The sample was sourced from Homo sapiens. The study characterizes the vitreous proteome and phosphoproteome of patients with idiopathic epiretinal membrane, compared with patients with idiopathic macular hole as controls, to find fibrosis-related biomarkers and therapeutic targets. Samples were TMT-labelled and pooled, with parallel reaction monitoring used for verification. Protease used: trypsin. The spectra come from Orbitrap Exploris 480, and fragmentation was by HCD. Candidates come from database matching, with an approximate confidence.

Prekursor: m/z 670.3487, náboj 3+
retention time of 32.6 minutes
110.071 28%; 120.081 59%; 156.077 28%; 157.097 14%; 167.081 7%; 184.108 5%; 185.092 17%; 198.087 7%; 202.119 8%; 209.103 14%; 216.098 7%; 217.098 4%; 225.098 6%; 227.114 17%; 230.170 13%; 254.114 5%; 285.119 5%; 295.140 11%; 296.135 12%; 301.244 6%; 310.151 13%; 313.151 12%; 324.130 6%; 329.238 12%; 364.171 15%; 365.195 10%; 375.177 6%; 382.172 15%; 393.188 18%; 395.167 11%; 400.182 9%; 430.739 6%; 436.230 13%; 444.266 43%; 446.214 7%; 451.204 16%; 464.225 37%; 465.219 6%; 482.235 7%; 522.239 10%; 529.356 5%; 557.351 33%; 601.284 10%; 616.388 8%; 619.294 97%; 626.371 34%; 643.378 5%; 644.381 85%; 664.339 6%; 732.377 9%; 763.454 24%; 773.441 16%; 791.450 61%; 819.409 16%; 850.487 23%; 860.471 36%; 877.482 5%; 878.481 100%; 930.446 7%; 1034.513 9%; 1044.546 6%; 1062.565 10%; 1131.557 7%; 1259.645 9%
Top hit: (+229.16)-VDLSFSPSQSLPASHAH (very strong, 99%)
Modifications: a TMT 6/10/11-plex tag on the N-terminus
Calculated monoisotopic mass: 2008.0217 Da
Bonds covered: 15 of 16
Cleavage: one end was not made by the enzyme
Peak annotations:
156.08	y1
227.11	y2
364.17	y3
451.20	y4
522.24	y5
619.29	y6
310.15	y6^2+
732.38	y7
819.41	y8
1131.56	y11
329.24	b1
444.27	b2
557.35	b3
644.38	b4
791.45	b5
878.48	b6
1062.57	b8
209.10	y2-H2O
217.10	y4-H2O^2+
601.28	y6-H2O
930.45	y9-NH3
626.37	b4-H2O
773.44	b5-H2O
860.47	b6-H2O
1044.55	b8-H2O
1259.65	b10-H2O
301.24	a1
529.36	a3
616.39	a4
763.45	a5
850.49	a6
664.34	parent-H2O^3+
157.10	int(SP-CO)
167.08	int(SP-H2O)
185.09	int(SP)
198.09	int(SQ-H2O)
216.10	int(SQ)
225.10	int(SH)
295.14	int(PSQ-H2O)
296.14	int(ASH)
313.15	int(PSQ)
393.19	int(PASH)
400.18	int(SPSQ)
464.23	int(PASHA)
110.07	immonium H
120.08	immonium F
230.17	cleaved tag